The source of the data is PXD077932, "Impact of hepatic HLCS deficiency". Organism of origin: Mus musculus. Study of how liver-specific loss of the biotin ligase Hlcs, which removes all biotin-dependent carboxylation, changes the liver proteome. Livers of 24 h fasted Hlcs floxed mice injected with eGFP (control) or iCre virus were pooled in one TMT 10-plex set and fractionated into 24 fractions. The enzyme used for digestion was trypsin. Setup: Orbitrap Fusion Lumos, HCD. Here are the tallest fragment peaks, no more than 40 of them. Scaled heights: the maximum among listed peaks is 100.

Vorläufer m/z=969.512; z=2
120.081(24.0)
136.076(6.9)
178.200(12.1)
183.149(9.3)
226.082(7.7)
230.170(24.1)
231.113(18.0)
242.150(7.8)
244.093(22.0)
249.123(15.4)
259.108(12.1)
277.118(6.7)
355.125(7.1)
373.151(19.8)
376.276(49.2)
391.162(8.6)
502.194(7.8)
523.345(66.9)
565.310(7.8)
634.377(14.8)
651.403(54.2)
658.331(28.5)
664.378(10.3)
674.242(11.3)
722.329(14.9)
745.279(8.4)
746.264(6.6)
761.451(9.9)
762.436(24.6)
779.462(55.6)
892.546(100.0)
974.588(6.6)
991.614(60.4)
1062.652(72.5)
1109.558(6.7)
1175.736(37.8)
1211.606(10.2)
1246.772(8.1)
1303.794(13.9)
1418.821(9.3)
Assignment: EFNEDGALAVLQQFK[TMT6plex]
Probability: 99%
Explained intensity: 85%; Cleavages seen: 13 of 14; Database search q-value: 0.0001; Source protein: Heterogeneous nuclear ribonucleoprotein Q (Syncrip, Q7TMK9); Protein positions: 67-81
Fragment matches:
* 892.546 = y5
* 1062.652 = y7
* 523.345 = y2
* 991.614 = y6
* 779.462 = y4
* 651.403 = y3
* 376.276 = y1
* 1175.736 = y8
* 762.436 = y4-NH3
* 230.170 = cleaved tag
* 120.081 = immonium F
* 244.093 = int(NE)
* 373.151 = b3-H2O
* 249.123 = a2
* 634.377 = y3-NH3
* 1303.794 = y10
* 259.108 = b2-H2O
* 674.242 = b6-H2O
* 761.451 = y4-H2O
* 1418.821 = y11
* 391.162 = b3
* 745.279 = b7-H2O
* 1246.772 = y9
* 242.150 = int(LQ)
* 502.194 = b4-H2O
* 226.082 = int(NE-H2O)
* 277.118 = b2
* 974.588 = y6-NH3
* 746.264 = b7-NH3